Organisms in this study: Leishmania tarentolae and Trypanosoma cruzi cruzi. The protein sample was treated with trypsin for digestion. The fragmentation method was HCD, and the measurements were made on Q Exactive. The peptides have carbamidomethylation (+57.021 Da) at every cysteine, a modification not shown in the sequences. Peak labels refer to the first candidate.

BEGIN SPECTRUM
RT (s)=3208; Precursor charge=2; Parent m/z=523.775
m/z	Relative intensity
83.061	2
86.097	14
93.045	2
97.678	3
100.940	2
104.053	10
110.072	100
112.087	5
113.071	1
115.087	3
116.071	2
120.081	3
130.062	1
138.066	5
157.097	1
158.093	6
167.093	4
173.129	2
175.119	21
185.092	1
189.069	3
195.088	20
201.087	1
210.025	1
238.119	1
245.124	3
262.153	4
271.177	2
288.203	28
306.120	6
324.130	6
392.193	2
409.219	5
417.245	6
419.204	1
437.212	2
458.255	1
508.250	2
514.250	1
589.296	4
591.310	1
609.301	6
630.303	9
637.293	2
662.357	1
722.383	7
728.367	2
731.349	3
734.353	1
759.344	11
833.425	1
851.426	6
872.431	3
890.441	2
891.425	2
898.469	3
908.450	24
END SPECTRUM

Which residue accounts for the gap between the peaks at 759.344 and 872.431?
A residue mass of 113.084, that of leucine or isoleucine (L/I), matches the observed gap of 113.087.

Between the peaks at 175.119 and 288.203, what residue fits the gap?
A residue mass of 113.084, that of leucine or isoleucine (L/I), matches the observed gap of 113.084.

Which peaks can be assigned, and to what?
86.097 imm. L/I, 104.053 imm. M, 112.087 imm. R-NH3, 158.093 y1-NH3+, 175.119 y1+, 189.069 b2+, 271.177 y2-NH3+, 288.203 y2+, 417.245 y3+, 458.255 b4+, 589.296 y5+, 630.303 b6+, 728.367 y6-NH3+, 731.349 a7+, 759.344 b7+, 872.431 b8+, 898.469 y8-NH3+

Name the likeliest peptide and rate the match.
MGLRGDELR, secure
Probable second peptide in the scan: HGELAEFSR, 2+, precursor 523.26. Ions: 195.088 b2+, 262.153 y2+, 324.130 b3+, 409.219 y3+, 437.212 b4+, 508.250 b5+, 609.301 y5+, 637.293 b6+, 722.383 y6+, 851.426 y7+, 908.450 y8+